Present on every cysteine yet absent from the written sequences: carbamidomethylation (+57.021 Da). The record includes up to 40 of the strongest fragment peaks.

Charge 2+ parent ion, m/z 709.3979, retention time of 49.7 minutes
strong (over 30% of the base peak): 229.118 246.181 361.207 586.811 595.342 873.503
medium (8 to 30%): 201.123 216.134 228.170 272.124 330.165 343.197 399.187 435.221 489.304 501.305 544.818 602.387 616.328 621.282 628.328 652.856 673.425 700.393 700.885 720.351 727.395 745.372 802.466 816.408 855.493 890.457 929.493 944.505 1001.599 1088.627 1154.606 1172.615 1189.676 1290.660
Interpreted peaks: y2 = 246.181, y3 = 361.207, y4 = 489.304, y5 = 602.387, y6 = 673.425, y7 = 802.466, y8 = 873.503, y9 = 1001.599, y9 2+ = 501.305, y10 = 1088.627, y10 2+ = 544.818, y11 = 1189.676, y11 2+ = 595.342, y12 2+ = 652.856, b2 = 229.118, b3 = 330.165, b6 = 616.328, b7 = 745.372, b8 = 816.408, b9 = 929.493, b11 = 1172.615, b11 2+ = 586.811, y2-H2O = 228.170, y3-H2O = 343.197, y8-H2O = 855.493, b4-H2O = 399.187, b11-H2O = 1154.606, a2 = 201.123, precursor-H2O 2+ = 700.393, precursor-NH3 2+ = 700.885, SK internal = 216.134, AEA internal = 272.124
Likeliest peptide: IDTSKAEALKDVK
Est. probability: 99%
Mods: none | Monoisotopic mass: 1416.7824 Da | Error: -0.8 ppm | Explained intensity: 87% | Backbone bonds with an ion: 11 of 12 | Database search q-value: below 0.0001 | Protein match: Xanthine dehydrogenase family protein, large subunit (SPOA0414, Q5LKG7) | Species: Ruegeria pomeroyi

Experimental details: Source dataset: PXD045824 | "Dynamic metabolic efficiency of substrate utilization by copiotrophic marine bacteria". The study covers Alteromonas macleodii and Ruegeria pomeroyi DSS-3. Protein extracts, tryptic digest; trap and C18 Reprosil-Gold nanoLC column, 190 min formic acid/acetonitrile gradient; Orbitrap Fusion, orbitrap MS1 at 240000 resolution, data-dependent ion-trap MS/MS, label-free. Sample details: strain: DSS-3; material: cells; medium: glucose + acetate. Enzyme: trypsin. The data come from Orbitrap Fusion.